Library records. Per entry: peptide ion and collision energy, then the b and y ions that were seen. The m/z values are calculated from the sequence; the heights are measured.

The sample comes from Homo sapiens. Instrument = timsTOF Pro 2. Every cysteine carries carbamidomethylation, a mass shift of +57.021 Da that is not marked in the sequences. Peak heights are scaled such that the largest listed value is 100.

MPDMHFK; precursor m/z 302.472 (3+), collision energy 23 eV
677.31, 100 y5; 387.68, 73 y6(2+); 344.13, 64 b3; 431.24, 60 y3; 562.28, 48 y4; 339.16, 44 y5(2+);
294.18, 37 y2

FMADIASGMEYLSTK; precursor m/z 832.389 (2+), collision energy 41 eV
1086.51, 100 y10; 578.26, 70 b5; 350.15, 66 b3; 465.18, 51 b4; 1385.66, 45 y13; 611.34, 42 y5;
740.38, 40 y6; 1015.48, 39 y9; 649.30, 37 b6; 924.40, 33 b9; 448.28, 28 y4; 928.44, 27 y8;
1199.60, 26 y11; 1314.62, 25 y12; 1216.50, 24 b11

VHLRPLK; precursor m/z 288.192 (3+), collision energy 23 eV
626.43, 100 y5; 350.22, 60 b3; 382.25, 60 y6(2+); 357.25, 40 y3; 506.32, 40 b4; 513.35, 36 y4

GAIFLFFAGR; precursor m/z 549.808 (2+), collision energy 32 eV
597.31, 100 y5; 710.40, 36 y6; 450.25, 24 y4; 857.47, 24 y7; 389.22, 20 b4

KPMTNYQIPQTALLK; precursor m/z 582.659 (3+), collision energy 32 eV
770.48, 100 y7; 863.41, 55 b7; 735.35, 36 b6; 385.74, 29 y7(2+); 432.21, 24 b7(2+); 458.24, 22 b4;
260.20, 20 y2; 537.28, 17 b9(2+); 572.29, 16 b5; 545.37, 15 y5; 976.49, 15 b8; 357.20, 11 b3;
673.42, 10 y6; 444.32, 10 y4; 883.56, 9 y8; 1011.62, 7 y9